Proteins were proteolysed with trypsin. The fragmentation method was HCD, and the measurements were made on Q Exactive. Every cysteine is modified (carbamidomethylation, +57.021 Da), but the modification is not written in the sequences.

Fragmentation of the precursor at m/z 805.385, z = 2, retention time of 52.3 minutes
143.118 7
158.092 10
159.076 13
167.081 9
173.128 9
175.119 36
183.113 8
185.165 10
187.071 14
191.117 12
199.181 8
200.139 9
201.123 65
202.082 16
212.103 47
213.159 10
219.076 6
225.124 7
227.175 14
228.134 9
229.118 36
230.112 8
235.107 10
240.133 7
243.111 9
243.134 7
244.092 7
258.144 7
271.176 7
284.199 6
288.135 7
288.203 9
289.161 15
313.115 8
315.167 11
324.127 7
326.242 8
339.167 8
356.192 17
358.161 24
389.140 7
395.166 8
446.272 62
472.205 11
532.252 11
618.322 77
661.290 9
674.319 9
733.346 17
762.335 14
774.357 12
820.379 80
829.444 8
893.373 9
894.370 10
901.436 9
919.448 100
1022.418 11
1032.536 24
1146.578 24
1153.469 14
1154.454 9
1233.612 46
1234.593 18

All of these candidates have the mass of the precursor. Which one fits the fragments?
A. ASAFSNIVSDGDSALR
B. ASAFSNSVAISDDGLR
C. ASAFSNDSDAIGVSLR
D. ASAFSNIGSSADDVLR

Best fit: A
Matched ions (b and y): 12 for A, 7 for B, 7 for C and 8 for D.

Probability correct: 90%
Ion assignments:
  158.092 y(1)-NH3
  159.076 b(2)
  175.119 y(1)
  185.165 int IV-CO
  200.139 int NI-CO
  202.082 int SN
  212.103 b(3)-H2O
  213.159 int IV
  228.134 int NI
  230.112 b(3)
  235.107 int FS
  271.176 y(2)-NH3
  288.203 y(2)
  315.167 int SNI
  446.272 y(4)
  618.322 y(6)
  674.319 b(7)-NH3
  733.346 y(7)
  820.379 y(8)
  901.436 y(9)-H2O
  919.448 y(9)
  1032.536 y(10)
  1146.578 y(11)
  1233.612 y(12)